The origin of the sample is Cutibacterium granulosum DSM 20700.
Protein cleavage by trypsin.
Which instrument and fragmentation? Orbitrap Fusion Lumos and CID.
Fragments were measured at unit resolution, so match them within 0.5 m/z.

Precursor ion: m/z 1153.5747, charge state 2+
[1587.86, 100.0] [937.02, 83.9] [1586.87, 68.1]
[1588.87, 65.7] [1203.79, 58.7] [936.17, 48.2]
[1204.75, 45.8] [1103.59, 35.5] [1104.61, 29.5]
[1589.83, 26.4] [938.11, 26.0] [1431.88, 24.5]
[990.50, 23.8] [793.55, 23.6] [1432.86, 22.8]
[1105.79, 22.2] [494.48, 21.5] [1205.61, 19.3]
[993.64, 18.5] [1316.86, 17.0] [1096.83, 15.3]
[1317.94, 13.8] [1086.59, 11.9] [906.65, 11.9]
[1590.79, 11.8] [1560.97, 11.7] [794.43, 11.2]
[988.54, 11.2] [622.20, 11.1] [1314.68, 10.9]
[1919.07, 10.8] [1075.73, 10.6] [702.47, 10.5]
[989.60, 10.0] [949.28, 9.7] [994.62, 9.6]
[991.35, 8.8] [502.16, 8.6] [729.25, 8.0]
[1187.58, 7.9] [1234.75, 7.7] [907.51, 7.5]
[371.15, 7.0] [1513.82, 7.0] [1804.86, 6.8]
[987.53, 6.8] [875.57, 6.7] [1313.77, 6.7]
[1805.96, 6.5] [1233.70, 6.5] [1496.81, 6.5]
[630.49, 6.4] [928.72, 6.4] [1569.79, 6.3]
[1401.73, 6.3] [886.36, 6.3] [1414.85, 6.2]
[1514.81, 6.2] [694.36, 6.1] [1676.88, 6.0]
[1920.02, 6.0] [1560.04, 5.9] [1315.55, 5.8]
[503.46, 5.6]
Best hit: DMYSSYKDLPLSIYQIQNK [0.99]
Chemical formula: C104H160N24O33S
Calculated mass: 2305.1300 Da
Source protein: Proline--tRNA ligase (proS, U1F940)
Protein's organism: Cutibacterium granulosum
Observed mass: 2305.135 Da
Residues whose order the peaks leave open: D1-Y3, S4-Y6, P10-L11, I16-K19
Assignments: 630.49 (y5), 729.25 (b6-H2O), 793.55 (y6), 794.43 (y6 iso1), 875.57 (b7), 906.65 (y7), 907.51 (y7 iso1), 949.28 (y16++), 990.50 (b8), 991.35 (b8 iso1), 993.64 (y8), 994.62 (y8 iso1), 1086.59 (b9-NH3), 1103.59 (b9), 1104.61 (b9 iso1), 1203.79 (y10), 1204.75 (y10 iso1), 1313.77 (b11), 1316.86 (y11), 1317.94 (y11 iso1), 1414.85 (y12-NH3), 1431.88 (y12), 1432.86 (y12 iso1), 1496.81 (b13-NH3), 1513.82 (b13), 1514.81 (b13 iso1), 1560.04 (y13), 1676.88 (b14), 1804.86 (b15), 1805.96 (b15 iso1)